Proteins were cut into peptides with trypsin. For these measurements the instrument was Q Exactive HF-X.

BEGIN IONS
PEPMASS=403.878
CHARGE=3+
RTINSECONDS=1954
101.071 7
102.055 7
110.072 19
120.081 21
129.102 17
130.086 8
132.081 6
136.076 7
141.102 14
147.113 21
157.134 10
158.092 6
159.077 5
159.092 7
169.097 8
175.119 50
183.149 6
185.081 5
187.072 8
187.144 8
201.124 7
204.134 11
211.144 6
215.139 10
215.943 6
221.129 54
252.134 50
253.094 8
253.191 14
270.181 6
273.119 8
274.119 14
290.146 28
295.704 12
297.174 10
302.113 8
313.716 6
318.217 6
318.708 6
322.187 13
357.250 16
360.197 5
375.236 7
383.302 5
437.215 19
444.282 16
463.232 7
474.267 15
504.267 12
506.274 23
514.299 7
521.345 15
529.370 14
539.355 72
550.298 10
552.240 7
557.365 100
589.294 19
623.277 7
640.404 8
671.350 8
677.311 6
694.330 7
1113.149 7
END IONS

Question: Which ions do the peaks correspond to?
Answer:
  175.119 y1 +R
  290.146 y2 +D
  474.267 y4 +AI
  589.294 y5 +D
  322.187 b3 +ALH
  437.215 b4 +D
  550.298 b5 +L
  158.092 y1-NH3
  273.119 y2-NH3
  157.134 a2
  110.072 H immonium

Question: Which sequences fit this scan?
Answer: ALHDLADAIDR (confident)

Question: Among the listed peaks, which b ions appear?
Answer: b3, b4 and b5.

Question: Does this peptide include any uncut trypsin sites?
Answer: No site was missed.

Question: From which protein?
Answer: Osmosensory protein A (OprA, O33361, Mycobacterium tuberculosis), residues 135 to 145.